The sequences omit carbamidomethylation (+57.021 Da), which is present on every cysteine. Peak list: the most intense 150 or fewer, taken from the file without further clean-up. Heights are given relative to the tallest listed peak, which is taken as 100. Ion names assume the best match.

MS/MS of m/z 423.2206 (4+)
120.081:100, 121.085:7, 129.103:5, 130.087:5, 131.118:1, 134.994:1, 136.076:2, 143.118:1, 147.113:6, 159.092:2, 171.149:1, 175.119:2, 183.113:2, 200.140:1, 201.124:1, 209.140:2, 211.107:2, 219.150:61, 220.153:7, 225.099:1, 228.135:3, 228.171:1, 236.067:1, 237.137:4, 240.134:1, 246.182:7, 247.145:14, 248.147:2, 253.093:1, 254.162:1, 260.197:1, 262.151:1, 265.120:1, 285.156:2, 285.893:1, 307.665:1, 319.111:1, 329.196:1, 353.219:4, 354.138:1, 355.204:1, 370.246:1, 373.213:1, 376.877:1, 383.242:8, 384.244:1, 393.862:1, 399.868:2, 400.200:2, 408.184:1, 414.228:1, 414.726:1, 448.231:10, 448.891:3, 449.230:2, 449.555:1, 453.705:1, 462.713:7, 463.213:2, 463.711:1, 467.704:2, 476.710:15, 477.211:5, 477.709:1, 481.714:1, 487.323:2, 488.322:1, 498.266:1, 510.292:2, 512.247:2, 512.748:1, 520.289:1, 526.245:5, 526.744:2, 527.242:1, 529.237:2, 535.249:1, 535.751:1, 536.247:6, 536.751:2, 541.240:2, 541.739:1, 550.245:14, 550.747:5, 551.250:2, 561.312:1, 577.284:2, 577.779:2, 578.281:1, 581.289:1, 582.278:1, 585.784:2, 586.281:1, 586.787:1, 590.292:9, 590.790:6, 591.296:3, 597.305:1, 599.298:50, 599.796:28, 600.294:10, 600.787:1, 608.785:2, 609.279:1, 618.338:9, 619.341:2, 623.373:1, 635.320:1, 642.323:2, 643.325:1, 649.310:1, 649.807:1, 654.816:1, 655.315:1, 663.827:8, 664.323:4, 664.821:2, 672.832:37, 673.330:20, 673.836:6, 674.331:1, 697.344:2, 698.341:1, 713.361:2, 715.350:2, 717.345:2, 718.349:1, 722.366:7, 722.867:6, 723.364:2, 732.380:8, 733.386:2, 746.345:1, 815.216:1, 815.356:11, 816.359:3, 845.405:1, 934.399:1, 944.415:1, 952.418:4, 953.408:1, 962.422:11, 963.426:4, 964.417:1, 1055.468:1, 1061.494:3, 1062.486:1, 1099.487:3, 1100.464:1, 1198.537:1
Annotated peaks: imm F 120.081; a2 219.150; y10++ 599.298; y11++ 672.832; y10++ isotope 599.796; y11++ isotope 673.330; b2 247.145; y10++ 2nd isotope 600.294; y10-H2O++ 590.292; y3 383.242; y11-H2O++ 663.827; y12++ 722.366; a2 isotope 220.153; imm F isotope 121.085; y2 246.182; y11++ 2nd isotope 673.836; y1 147.113; y12++ isotope 722.867; y10-H2O++ isotope 590.790; y1-H2O 129.103; y1-NH3 130.087; y11-H2O++ isotope 664.323; int. HV 237.137; y10-H2O++ 2nd isotope 591.296; y11+++ 448.891; y10+++ 399.868; y11+++ isotope 449.230; y12++ 2nd isotope 723.364; y10+++ isotope 400.200; y12-H2O++ 713.361; int. HV-CO 209.140; b2 isotope 248.147; y11-H2O++ 2nd isotope 664.821; y4 498.266; y3 isotope 384.244; int. DH 253.093; int. PR 254.162; y2-H2O 228.171; int. TDH 354.138; int. DH-CO 225.099
Call: VFVFPRESETDHVK (prob. 0.99)
Modified residues: none
Formula: C77H116N20O23
Share of listed intensity explained: 65%
Bonds covered: 7 of 13
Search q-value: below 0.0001
Protein match: Serum amyloid P-component (Apcs, P12246)
Residues: 28-41
Residues whose order the peaks leave open: V1-F2, P5-T10

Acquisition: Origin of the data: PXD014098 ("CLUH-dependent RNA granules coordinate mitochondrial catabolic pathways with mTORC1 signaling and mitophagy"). This sample is of Mus musculus origin. Experimental condition: material: primary hepatocytes; genotype: liver-specific Cluh knockout. Proteolysis: trypsin. Tandem mass spectra were obtained on Q Exactive by means of HCD fragmentation.